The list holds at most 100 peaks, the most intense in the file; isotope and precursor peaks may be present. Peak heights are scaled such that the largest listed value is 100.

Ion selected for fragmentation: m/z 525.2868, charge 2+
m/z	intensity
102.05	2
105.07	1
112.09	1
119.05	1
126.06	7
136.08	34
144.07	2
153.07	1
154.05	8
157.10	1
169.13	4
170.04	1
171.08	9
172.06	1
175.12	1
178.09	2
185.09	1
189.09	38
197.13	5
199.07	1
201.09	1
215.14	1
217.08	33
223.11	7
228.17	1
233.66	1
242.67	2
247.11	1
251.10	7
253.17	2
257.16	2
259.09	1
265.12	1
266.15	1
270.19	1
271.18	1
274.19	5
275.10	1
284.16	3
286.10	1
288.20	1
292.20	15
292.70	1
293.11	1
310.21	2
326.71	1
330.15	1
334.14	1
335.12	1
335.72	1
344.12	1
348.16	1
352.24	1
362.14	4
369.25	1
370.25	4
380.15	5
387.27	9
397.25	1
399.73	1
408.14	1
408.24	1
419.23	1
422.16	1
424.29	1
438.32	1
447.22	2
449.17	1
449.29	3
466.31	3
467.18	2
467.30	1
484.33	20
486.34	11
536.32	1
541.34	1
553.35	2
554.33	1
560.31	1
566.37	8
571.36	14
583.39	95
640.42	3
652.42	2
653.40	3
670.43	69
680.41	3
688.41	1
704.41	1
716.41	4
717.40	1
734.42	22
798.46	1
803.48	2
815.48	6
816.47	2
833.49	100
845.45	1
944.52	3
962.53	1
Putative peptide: SEYSPVIRV 0.99
Molecular formula: C47H76N12O15; Calculated monoisotopic mass: 1048.5553 Da; Mass error: +3.6 ppm; Bond coverage: 7 of 8; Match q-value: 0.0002; Source protein: Ciliogenesis and planar polarity effector 1 (CPLANE1, Q9H799); Residues: 1769-1777; Taxon: Homo sapiens; Residues whose order the peaks leave open: R8-V9
Ions assigned: 112.09: imm(R-NH3); 136.08: imm(Y); 157.10: int SP-CO; 169.13: int PV-CO; 185.09: int SP; 189.09: a2; 197.13: int PV; 199.07: b2-H2O; 217.08: b2; 223.11: int YS-CO; 251.10: int YS; 257.16: y2-NH3; 265.12: int EY-CO; 266.15: int SPV-H2O; 270.19: int IR; 274.19: y2; 275.10: int EY-H2O; 284.16: int SPV; 292.20: y5^2; 292.70: y5^2+i; 293.11: int EY; 310.21: int PVI; 326.71: y6-H2O^2; 330.15: int YSP-H2O; 335.72: y6^2; 348.16: int YSP; 362.14: b3-H2O; 370.25: y3-NH3; 380.15: b3; 387.27: y3; 397.25: int SPVI; 408.24: y7-H2O^2; 447.22: int YSPV; 449.17: b4-H2O; 466.31: int PVIR; 467.18: b4; 486.34: y4; 566.37: y5-NH3; 583.39: y5; 652.42: y6-H2O; 653.40: y6-NH3; 670.43: y6; 815.48: y7-H2O; 816.47: y7-NH3; 833.49: y7; 944.52: y8-H2O; 962.53: y8

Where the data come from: Material from Homo sapiens was analysed. Enzyme: none (no digestion step). Data acquired on Orbitrap Fusion.